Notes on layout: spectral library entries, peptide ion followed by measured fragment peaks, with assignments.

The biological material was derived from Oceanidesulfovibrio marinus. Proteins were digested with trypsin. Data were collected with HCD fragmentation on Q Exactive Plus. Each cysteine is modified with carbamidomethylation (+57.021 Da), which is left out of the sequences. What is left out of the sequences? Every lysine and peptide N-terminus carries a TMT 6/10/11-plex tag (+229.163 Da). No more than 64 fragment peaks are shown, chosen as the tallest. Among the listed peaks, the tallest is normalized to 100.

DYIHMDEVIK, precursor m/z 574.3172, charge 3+
  102.0551   1 = immonium E
  104.0530   8 = immonium M
  110.0714   100 = immonium H
  120.0808   3
  136.0755   2 = immonium Y
  150.0580   2
  175.1187   3
  193.1081   2
  230.1697   14 = cleaved tag
  245.0761   4 = DE internal
  247.0741   7 = MD internal
  248.1803   4
  269.1062   4 = HM internal
  301.6623   2
  344.1448   2 = DEV internal
  345.1964   8 = b1
  357.7091   3
  365.7071   13
  366.1225   2
  375.2717   2
  376.1161   8 = MDE internal
  376.2747   56 = y1
  379.2034   2
  379.7044   65 = b4++
  384.1333   4 = HMD internal
  390.2330   2
  431.2285   1
  445.2252   7 = b5++
  466.7449   1
  475.1845   2 = MDEV internal
  480.2646   3 = a2
  488.3563   2
  489.3586   63 = y2
  502.2362   3
  502.7380   55 = b6++
  508.2594   25 = b2
  513.1755   2 = HMDE internal
  518.2724   3
  541.7950   2 = y7-H2O++
  541.9642   2
  542.2980   4
  550.8010   5 = y7++
  551.2987   7
  553.2626   12
  566.7570   2
  567.2592   38 = b7++
  568.3123   3 = prec-H2O+++
  588.4269   21 = y3
  593.3480   10 = a3
  593.7917   2
  602.7966   3
  616.7943   10 = b8++
  620.3399   3
  621.3433   78 = b3
  699.4583   5 = y4-H2O
  717.4695   18 = y4
  730.4014   4
  758.4013   15 = b4
  776.9051   2
  782.4084   1
  782.9112   3
  814.4857   2 = y5-H2O
  832.4966   27 = y5
  963.5374   11 = y6
Certainty: confident, 99%

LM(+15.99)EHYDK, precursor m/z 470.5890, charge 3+
  110.0714   100 = immonium H
  120.0808   27
  136.0755   37 = immonium Y
  159.0913   4
  175.1187   15
  178.0529   5
  201.0656   6
  219.1489   36
  220.4543   8
  221.1026   4
  225.0977   15
  230.1698   35 = cleaved tag
  231.0974   4
  247.1435   12
  248.1803   11
  288.2019   4
  293.1164   6
  312.2073   7
  315.2589   6 = a1
  323.6968   5
  332.7017   21
  338.1811   15
  343.2536   8 = b1
  346.6993   40
  355.6956   8
  364.7009   60
  369.6931   4 = b4-H2O++
  376.2748   70 = y1
  378.6983   27 = b4++
  396.2154   13 = y4++
  421.5592   14
  425.8966   5
  426.2901   7 = b2-CH4SO
  428.2309   4
  437.2619   4
  437.7636   8
  438.2647   20
  438.7322   5
  439.2323   31
  446.2317   5
  448.9195   10
  449.2548   83 = prec-CH4SO+++
  452.2618   5
  453.1387   4
  464.5849   8 = prec-H2O+++
  485.7446   8
  490.2901   10 = b2
  491.3016   67 = y2
  507.3149   4
  517.7446   4 = b6++
  527.3391   6
  555.3329   42 = b3-CH4SO
  564.3367   14
  591.3358   6 = a3
  594.3139   5
  594.8157   6
  619.3320   17 = b3
  626.8145   4
  628.3184   4
  654.3650   63 = y3
  675.3672   4
  692.3925   13 = b4-CH4SO
  693.3811   24
  756.3914   7 = b4
Certainty: confident, 99%